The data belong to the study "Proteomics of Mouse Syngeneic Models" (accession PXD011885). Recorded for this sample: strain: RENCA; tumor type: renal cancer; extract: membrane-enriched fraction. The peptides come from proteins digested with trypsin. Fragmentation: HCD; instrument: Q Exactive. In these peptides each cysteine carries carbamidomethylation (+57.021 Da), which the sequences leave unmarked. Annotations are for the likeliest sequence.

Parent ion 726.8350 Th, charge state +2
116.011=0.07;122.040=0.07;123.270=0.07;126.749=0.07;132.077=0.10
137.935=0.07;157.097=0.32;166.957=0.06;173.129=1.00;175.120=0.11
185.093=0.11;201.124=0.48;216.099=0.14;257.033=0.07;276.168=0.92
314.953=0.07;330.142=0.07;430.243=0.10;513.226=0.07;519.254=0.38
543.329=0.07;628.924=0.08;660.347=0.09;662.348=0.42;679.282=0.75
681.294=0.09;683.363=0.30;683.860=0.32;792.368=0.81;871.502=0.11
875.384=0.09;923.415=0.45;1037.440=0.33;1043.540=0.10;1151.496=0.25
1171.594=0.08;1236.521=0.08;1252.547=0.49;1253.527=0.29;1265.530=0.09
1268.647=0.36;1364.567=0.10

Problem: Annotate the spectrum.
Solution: 173.129 (a2), 175.120 (y1), 201.124 (b2), 216.099 (TN internal), 276.168 (y2), 330.142 (TNN internal), 519.254 (y5), 679.282 (y6), 792.368 (y7), 923.415 (y8), 1151.496 (y10), 1252.547 (y11)

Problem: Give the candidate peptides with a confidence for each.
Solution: TVTNNMLCAGDTR 0.99

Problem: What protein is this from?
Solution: Tissue-type plasminogen activator (Plat, P11214), residues 483 to 495.

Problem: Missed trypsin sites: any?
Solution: Missed cleavages: none.

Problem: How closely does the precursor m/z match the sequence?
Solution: The error is +4.0 ppm relative to the theoretical m/z of 726.8321.

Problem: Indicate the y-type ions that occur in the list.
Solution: y1, y2, y5, y6, y7, y8, y10 and y11.